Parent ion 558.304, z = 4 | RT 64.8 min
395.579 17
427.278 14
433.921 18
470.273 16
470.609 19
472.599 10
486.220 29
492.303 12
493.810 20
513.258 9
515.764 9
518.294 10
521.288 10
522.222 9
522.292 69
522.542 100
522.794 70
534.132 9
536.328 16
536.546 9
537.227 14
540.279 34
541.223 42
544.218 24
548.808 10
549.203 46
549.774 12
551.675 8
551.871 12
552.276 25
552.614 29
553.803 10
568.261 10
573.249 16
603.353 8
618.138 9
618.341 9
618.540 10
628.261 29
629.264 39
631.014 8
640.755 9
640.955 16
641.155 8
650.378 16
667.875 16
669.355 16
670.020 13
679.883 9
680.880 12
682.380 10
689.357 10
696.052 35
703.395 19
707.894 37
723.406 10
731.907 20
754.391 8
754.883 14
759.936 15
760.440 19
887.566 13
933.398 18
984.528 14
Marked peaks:
- y9++, 536.328
- y10+++, 395.579
- y11++, 650.378
- y11+++, 433.921
- y12++, 707.894
- y13+++, 521.288
- y18+++, 696.052
- y18++++, 522.292
- y19++++, 536.546
- b7, 669.355
- parent-H2O++++, 553.803
- y18++++ 13C, 522.542
- y18++++ 13C2, 522.794
Suggested sequence: SGPVKEAFDDLQGKGVLRKW - very likely, 90%
Chemical formula: C101H160N28O29 | Share of listed intensity explained: 34% | Backbone bonds with an ion: 7 of 19 | From protein: Uncharacterized protein (CHLRE_08g379200v5, A8IZ88) | Protein's organism: Chlamydomonas reinhardtii

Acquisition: The sample analysed here came from Chlamydomonas reinhardtii. Recorded for this sample: run type: fraction series; strain: UTEX 90; material: whole-cell native extract; treatment: DSSO crosslinking (0.5 mM, 1 hour); extract: size exclusion chromatography fraction of native extract; fraction: SEC fraction 14. The peptides result from digestion with chymotrypsin. The instrument in this experiment was Orbitrap Fusion Lumos; ions were fragmented by CID.